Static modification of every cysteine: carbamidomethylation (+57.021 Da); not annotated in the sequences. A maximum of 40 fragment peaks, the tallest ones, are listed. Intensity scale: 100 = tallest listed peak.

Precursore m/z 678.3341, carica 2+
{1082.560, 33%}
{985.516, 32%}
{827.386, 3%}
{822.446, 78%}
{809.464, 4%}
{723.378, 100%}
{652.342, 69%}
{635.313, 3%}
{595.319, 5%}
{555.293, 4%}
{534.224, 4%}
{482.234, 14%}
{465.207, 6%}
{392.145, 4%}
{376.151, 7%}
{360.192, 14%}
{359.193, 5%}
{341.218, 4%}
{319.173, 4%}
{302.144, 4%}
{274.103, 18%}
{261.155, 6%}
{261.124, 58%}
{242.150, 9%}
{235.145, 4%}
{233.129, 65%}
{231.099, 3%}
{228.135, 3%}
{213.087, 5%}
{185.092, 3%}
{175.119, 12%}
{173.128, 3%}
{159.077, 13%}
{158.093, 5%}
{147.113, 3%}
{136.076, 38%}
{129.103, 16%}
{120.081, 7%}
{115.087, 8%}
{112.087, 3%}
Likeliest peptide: TGDPYVAGIYSGR
P(correct): 99%
Not ruled out: nothing close
Share of listed intensity explained: 90%
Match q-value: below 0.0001
Observed mass: 1354.654 Da
Stretches of unproven order: T1-G2, S11-G12
Peak assignments: {"112.087": "imm R-NH3", "136.076": "imm Y", "158.093": "y1-NH3+", "159.077": "b2+", "175.119": "y1+", "185.092": "int. DP-CO", "213.087": "int. DP", "228.135": "int. VAG", "233.129": "int. PY-CO", "242.150": "int. AGI", "261.124": "int. PY", "274.103": "b3+", "302.144": "y3-NH3+", "319.173": "y3+", "341.218": "int. VAGI", "360.192": "int. PYV", "376.151": "int. DPY", "465.207": "y4-NH3+", "482.234": "y4+", "534.224": "b5+", "595.319": "y5+", "635.313": "y6-NH3+", "652.342": "y6+", "723.378": "y7+", "822.446": "y8+", "985.516": "y9+", "1082.560": "y10+"}

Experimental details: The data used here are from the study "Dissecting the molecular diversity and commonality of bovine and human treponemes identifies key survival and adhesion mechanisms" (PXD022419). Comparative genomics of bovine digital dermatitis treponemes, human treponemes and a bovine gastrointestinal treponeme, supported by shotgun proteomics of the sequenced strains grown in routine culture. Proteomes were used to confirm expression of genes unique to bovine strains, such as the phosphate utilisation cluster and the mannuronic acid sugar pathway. The sample: material: cell pellet. Enzymatic digestion was performed using trypsin. What were the spectra measured on? Q Exactive.